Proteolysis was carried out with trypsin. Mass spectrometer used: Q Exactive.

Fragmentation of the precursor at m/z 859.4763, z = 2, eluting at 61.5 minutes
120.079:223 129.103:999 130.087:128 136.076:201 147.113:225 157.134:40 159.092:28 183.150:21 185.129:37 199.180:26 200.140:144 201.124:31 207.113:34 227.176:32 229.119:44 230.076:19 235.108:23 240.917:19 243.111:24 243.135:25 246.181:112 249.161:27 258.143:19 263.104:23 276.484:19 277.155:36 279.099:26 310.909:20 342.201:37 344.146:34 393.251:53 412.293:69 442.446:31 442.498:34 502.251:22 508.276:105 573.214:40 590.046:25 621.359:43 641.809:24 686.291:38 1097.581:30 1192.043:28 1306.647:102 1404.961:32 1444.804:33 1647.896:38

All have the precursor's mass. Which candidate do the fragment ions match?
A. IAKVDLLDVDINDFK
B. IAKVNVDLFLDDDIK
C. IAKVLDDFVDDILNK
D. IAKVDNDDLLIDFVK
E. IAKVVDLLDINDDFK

Answer: D (IAKVDNDDLLIDFVK).

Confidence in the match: 0.99
Labelled peaks: 147.11 -> y1, 246.18 -> y2, 393.25 -> y3, 508.28 -> y4, 621.36 -> y5, 1306.65 -> y11, 185.13 -> b2, 412.29 -> b4, 1097.58 -> b10, 129.10 -> y1-H2O, 130.09 -> y1-NH3, 157.13 -> a2, 342.20 -> internal DLL, 344.15 -> internal DDL, 120.08 -> F immonium